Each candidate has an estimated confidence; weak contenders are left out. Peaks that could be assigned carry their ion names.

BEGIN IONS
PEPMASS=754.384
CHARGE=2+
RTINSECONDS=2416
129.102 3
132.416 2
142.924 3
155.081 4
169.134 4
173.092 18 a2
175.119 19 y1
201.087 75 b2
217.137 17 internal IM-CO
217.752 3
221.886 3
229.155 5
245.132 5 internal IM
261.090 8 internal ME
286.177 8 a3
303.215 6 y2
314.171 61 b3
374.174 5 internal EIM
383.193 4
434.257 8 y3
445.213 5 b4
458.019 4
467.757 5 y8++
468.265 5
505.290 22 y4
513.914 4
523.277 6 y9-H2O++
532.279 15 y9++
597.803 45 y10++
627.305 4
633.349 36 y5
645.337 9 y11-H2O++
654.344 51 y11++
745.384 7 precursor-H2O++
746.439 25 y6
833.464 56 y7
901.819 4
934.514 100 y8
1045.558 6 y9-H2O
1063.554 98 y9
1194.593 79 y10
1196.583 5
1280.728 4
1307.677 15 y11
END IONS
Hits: {"AEIMETSIQAMKR": "99%"}
Chemical formula: C62H110N18O21S2
Monoisotopic mass: 1506.7534 Da
Backbone bonds with an ion: 11 of 12
Protein match: Thyroid peroxidase (TPO, P07202)
Protein positions: 91-103
Order not fixed by the main ion series: A1-E2

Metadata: The sample is from Homo sapiens. Fragmented by HCD.